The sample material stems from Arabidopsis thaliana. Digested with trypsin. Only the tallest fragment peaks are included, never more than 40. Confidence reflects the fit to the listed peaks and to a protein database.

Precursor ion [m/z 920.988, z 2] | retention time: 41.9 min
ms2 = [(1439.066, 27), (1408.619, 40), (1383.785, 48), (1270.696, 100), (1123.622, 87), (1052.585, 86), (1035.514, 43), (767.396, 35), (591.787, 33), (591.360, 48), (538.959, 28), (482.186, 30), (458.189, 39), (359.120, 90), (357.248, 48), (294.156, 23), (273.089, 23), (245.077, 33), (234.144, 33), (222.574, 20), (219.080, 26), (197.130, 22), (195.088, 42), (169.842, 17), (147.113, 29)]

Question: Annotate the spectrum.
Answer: 147.113: y1 +K, 357.248: y3 +PL, 591.360: y5 +PH, 1052.585: y9, 1123.622: y10 +A, 1270.696: y11 +F, 1383.785: y12 +L, 245.077: b2 +DE, 359.120: b3 +N, 458.189: b4 +V

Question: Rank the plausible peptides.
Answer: DENVLFAGYQLPHPLK - very high

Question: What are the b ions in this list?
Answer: b2, b3 and b4.

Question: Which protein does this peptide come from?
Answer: DNA-directed RNA polymerases II, IV and V subunit 11 (NRPB11, Q38859), residues 53 to 68.

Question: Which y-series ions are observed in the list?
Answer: y1, y3, y5, y9, y10, y11 and y12.